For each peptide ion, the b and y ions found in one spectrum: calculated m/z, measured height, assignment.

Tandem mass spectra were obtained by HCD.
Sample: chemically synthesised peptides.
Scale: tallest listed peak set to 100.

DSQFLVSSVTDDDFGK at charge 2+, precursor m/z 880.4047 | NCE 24
204.134 10 [y2+], 331.125 18 [b3+], 351.203 7 [y3+], 478.193 33 [b4+], 591.277 32 [b5+], 690.346 20 [b6+], 777.378 8 [b7+], 797.331 25 [y7+], 896.400 11 [y8+], 983.432 26 [y9+],
1070.464 100 [y10+], 1169.532 81 [y11+], 1282.616 31 [y12+], 1429.685 15 [y13+]

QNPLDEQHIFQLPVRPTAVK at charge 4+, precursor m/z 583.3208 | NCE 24
147.113 3 [y1+], 243.109 10 [b2+], 502.637 2 [y13+++], 545.323 2 [y14+++], 568.273 1 [b5+], 588.337 11 [y15+++], 626.679 30 [y16+++], 628.380 7 [y11++], 664.374 12 [y17+++], 684.922 4 [y12++],
696.725 100 [y18+++], 728.724 1 [b19+++], 734.739 3 [y19+++], 753.451 2 [y13++], 939.515 1 [y16++]

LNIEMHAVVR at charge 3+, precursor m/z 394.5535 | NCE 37
175.119 56 [y1+], 228.134 33 [b2+], 274.187 18 [y2+], 291.180 58 [y5++], 356.700 11 [y6++], 373.256 24 [y3+], 444.293 100 [y4+], 581.352 65 [y5+], 712.392 45 [y6+], 841.435 53 [y7+]

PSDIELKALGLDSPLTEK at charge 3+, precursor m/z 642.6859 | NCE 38
147.113 60 [y1+], 185.092 100 [b2+], 276.155 9 [y2+], 300.119 68 [b3+], 377.203 46 [y3+], 413.203 28 [b4+], 490.287 9 [y4+], 542.246 36 [b5+], 569.329 9 [b11++], 587.340 50 [y5+],
655.330 22 [b6+], 670.359 9 [b13++], 674.372 40 [y6+], 789.399 26 [y7+], 902.483 13 [y8+], 959.504 45 [y9+], 1072.589 17 [y10+], 1143.626 23 [y11+]

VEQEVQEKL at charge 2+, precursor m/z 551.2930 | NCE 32
132.102 14 [y1+], 229.118 100 [b2+], 260.197 49 [y2+], 308.687 12 [y5++], 357.177 55 [b3+], 389.239 34 [y3+], 486.219 35 [b4+], 517.298 49 [y4+], 616.366 37 [y5+], 745.409 54 [y6+],
873.468 76 [y7+], 1002.510 49 [y8+]

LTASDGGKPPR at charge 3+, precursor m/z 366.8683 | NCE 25
215.139 11 [b2+], 306.185 21 [y6++], 369.224 33 [y3+], 407.214 30 [y8++], 442.733 84 [y9++], 493.257 100 [y10++], 554.341 7 [y5+], 611.362 13 [y6+], 726.389 11 [y7+], 813.421 13 [y8+]

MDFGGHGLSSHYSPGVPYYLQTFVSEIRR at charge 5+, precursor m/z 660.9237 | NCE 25
175.119 4 [y1+], 222.656 1 [y3++], 247.075 6 [b2+], 380.227 1 [y6++], 416.907 1 [y10+++], 444.304 1 [y3+], 453.761 5 [y7++], 471.261 1 [y11+++], 504.285 18 [y8++], 510.886 2 [b15+++],
543.909 1 [b16+++], 557.967 100 [y13+++], 563.740 6 [b11++], 568.315 40 [y9++], 576.260 8 [b17+++], 624.857 45 [y10++], 642.348 4 [y16+++], 645.272 9 [b12++], 660.379 5 [y5+], 688.788 23 [b13++],
706.388 85 [y11++], 765.825 65 [b15++], 771.399 1 [y19+++], 787.920 44 [y12++], 800.410 1 [y20+++], 815.350 72 [b8+], 815.359 72 [b16++], 829.420 3 [y21+++], 836.446 69 [y13++], 863.886 3 [b17++],
902.383 1 [b9+], 914.491 2 [y15++], 945.417 11 [b18++], 963.018 8 [y16++], 989.415 1 [b10+], 1006.534 3 [y17++], 1007.563 3 [y8+], 1026.949 3 [b19++], 1126.474 1 [b11+], 1289.537 2 [b12+],
1376.569 5 [b13+], 1629.711 1 [b16+]

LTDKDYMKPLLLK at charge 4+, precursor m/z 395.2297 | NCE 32
147.113 77 [y1+], 187.144 17 [y3++], 215.139 6 [b2+], 260.197 52 [y2+], 292.213 42 [y5++], 356.260 3 [y6++], 373.281 39 [y3+], 416.918 1 [y10+++], 421.780 2 [y7++], 455.260 4 [y11+++],
458.261 1 [b4+], 486.365 25 [y4+], 488.943 9 [y12+++], 503.312 5 [y8++], 546.773 5 [b9++], 560.825 7 [y9++], 573.288 1 [b5+], 583.418 100 [y5+], 603.315 3 [b10++], 624.873 12 [y10++],
682.386 7 [y11++], 711.513 16 [y6+], 842.553 7 [y7+], 867.392 2 [b7+], 995.487 5 [b8+], 1005.617 4 [y8+], 1092.539 1 [b9+], 1120.643 4 [y9+], 1205.623 1 [b10+]

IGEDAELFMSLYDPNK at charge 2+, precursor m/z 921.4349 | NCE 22
147.113 6 [y1+], 171.113 6 [b2+], 261.156 2 [y2+], 300.155 9 [b3+], 358.208 75 [y3+], 415.182 19 [b4+], 473.235 67 [y4+], 486.219 18 [b5+], 615.262 45 [b6+], 636.299 40 [y5+],
728.346 56 [b7+], 749.383 29 [y6+], 836.415 81 [y7+], 864.893 6 [y15++], 875.415 43 [b8+], 967.455 76 [y8+], 1006.455 34 [b9+], 1093.487 12 [b10+], 1114.524 100 [y9+], 1206.571 8 [b11+],
1227.608 55 [y10+], 1356.650 32 [y11+], 1369.634 23 [b12+], 1427.688 12 [y12+], 1484.661 28 [b13+], 1542.714 8 [y13+], 1581.714 3 [b14+]

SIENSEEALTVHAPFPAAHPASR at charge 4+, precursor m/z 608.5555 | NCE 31
175.119 12 [y1+], 201.123 91 [b2+], 215.624 7 [y4++], 284.154 20 [y5++], 319.672 6 [y6++], 330.166 4 [b3+], 333.188 5 [y3+], 355.191 4 [y7++], 403.717 86 [y8++], 420.220 23 [y12+++],
430.241 100 [y4+], 444.209 6 [b4+], 453.242 6 [y13+++], 477.251 27 [y9++], 486.925 16 [y14+++], 524.620 11 [y15+++], 525.778 42 [y10++], 548.299 29 [y16+++], 561.296 33 [y11++], 567.300 26 [y5+],
591.313 44 [y17+++], 629.826 53 [y12++], 634.327 26 [y18+++], 638.337 21 [y6+], 655.815 7 [b12++], 663.338 40 [y19+++], 679.360 21 [y13++], 701.352 30 [y20+++], 709.374 14 [y7+], 729.884 34 [y14++],
744.366 10 [y21+++], 786.426 35 [y15++], 806.427 57 [y8+], 821.944 38 [y16++], 886.466 38 [y17++], 950.987 25 [y18++], 953.495 9 [y9+], 994.503 27 [y19++], 1050.548 66 [y10+], 1121.585 14 [y11+],
1258.644 7 [y12+]

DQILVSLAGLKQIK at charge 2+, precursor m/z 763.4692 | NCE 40
147.113 5 [y1+], 244.093 100 [b2+], 260.197 5 [y2+], 357.177 39 [b3+], 388.255 5 [y3+], 470.261 6 [b4+], 479.308 1 [y9++], 516.350 9 [y4+], 528.842 1 [y10++], 569.329 1 [b5+],
585.384 1 [y11++], 629.434 2 [y5+], 656.361 1 [b6+], 686.456 8 [y6+], 757.493 7 [y7+], 870.577 3 [y8+], 957.609 11 [y9+], 1056.678 7 [y10+], 1138.683 1 [b11+], 1169.762 4 [y11+],
1282.846 1 [y12+]